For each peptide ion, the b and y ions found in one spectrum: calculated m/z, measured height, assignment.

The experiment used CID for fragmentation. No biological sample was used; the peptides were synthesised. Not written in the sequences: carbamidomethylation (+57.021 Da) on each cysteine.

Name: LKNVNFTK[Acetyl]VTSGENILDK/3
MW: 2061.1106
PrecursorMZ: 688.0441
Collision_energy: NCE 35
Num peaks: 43
242.19 6 b2
244.66 1 y4 2+
262.14 12 y2
285.17 1 b5 2+
301.68 2 y5 2+
356.23 2 b3
358.71 1 b6 2+
375.22 13 y3
394.71 2 y7 2+
409.23 1 b7 2+
438.23 5 y8 2+
455.30 6 b4
488.31 26 y4
494.28 24 b8 2+
538.29 9 y10 2+
543.82 38 b9 2+
569.34 7 b5
594.34 83 b10 2+
602.35 20 y5
623.34 13 y11 2+
637.86 46 b11 2+
666.37 26 b12 2+
673.86 25 y12 2+
716.41 15 b6
731.39 30 y6
747.40 10 y13 2+
787.91 5 b14 2+
788.41 93 y7
804.42 10 y14 2+
817.46 11 b7
844.45 29 b15 2+
853.95 4 y15 2+
875.45 97 y8
901.00 50 b16 2+
910.97 8 y16 2+
958.51 43 b17 2+
975.02 3 y17 2+
976.49 100 y9
987.56 17 b8
1075.56 27 y10
1086.63 24 b9
1187.68 3 b10
1245.67 2 y11

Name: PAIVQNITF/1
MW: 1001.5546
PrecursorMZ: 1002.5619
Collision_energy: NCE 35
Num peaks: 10
282.18 1 b3
381.25 6 b4
494.26 1 y4
509.31 21 b5
622.32 7 y5
623.35 23 b6
721.39 4 y6
736.44 100 b7
834.47 1 y7
837.48 30 b8

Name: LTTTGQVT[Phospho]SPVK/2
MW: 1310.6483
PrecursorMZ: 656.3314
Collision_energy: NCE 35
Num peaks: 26
215.14 11 b2
246.18 3 y2
316.19 2 b3
343.23 25 y3
355.68 2 y6 2+
417.23 6 b4
419.71 2 y7 2+
430.27 58 y4
448.22 2 y8 2+
474.26 4 b5
498.74 12 y9 2+
549.27 100 y10 2+
599.79 20 y11 2+
602.31 13 b6
611.28 52 y5
701.38 15 b7
710.35 31 y6
838.41 6 y7
882.40 3 b8
895.43 72 y8
969.43 6 b9
996.48 31 y9
1066.48 1 b10
1097.52 39 y10
1165.55 6 b11
1198.57 2 y11

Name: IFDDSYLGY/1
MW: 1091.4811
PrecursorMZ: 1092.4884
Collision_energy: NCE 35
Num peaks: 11
376.19 3 b3
491.21 16 b4
515.25 7 y4
578.25 5 b5
602.28 5 y5
717.31 2 y6
741.31 68 b6
832.34 5 y7
854.39 100 b7
911.41 63 b8
979.40 2 y8

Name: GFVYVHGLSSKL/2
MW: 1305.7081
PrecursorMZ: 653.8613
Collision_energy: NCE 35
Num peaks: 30
205.10 11 b2
260.20 8 y2
302.69 8 y6 2+
304.17 32 b3
347.23 8 y3
352.18 4 b6 2+
371.22 6 y7 2+
420.75 4 y8 2+
434.26 28 y4
437.23 3 b8 2+
467.23 21 b4
480.75 2 b9 2+
502.28 44 y9 2+
524.27 2 b10 2+
547.34 8 y5
551.82 42 y10 2+
566.30 22 b5
588.31 44 b11 2+
604.37 62 y6
625.35 27 y11 2+
703.36 44 b6
741.43 100 y7
760.38 9 b7
840.49 61 y8
873.46 71 b8
960.49 28 b9
1003.56 69 y9
1047.53 23 b10
1102.63 13 y10
1175.62 4 b11